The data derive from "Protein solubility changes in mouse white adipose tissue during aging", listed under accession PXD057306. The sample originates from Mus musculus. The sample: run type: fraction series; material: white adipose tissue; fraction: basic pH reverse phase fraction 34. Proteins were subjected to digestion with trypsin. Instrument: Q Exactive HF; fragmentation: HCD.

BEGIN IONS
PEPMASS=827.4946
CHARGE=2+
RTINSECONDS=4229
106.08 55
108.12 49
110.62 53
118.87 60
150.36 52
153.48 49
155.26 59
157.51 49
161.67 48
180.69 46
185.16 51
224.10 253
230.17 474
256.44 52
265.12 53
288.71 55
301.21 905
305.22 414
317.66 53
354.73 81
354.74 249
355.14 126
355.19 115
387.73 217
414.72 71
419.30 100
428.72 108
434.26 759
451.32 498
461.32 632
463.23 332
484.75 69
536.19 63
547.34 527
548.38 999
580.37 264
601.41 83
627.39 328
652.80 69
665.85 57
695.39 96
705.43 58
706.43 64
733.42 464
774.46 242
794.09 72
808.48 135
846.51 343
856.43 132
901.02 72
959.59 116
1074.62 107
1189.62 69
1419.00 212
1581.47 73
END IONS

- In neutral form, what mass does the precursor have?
  1652.975 Da, calculated as (m/z − 1.00728) × 2.

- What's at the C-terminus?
  Lysine, symbol K.

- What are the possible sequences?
  [TMTpro]-ELWIIDEK[TMTpro] 99%

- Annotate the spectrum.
  y1+ at 451.32; y2+ at 580.37; y3+ at 695.39; y4+ at 808.48; b1+ at 434.26; b2+ at 547.34; b3+ at 733.42; b4+ at 846.51; b5+ at 959.59; b6+ at 1074.62; a3+ at 705.43; tag ion at 305.22

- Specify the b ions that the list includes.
  b1, b2, b3, b4, b5 and b6.

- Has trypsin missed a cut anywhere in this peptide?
  None present.

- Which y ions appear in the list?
  y1, y2, y3 and y4.

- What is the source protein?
  Electron transfer flavoprotein-ubiquinone oxidoreductase, mitochondrial (Etfdh, Q921G7), residues 276 to 283.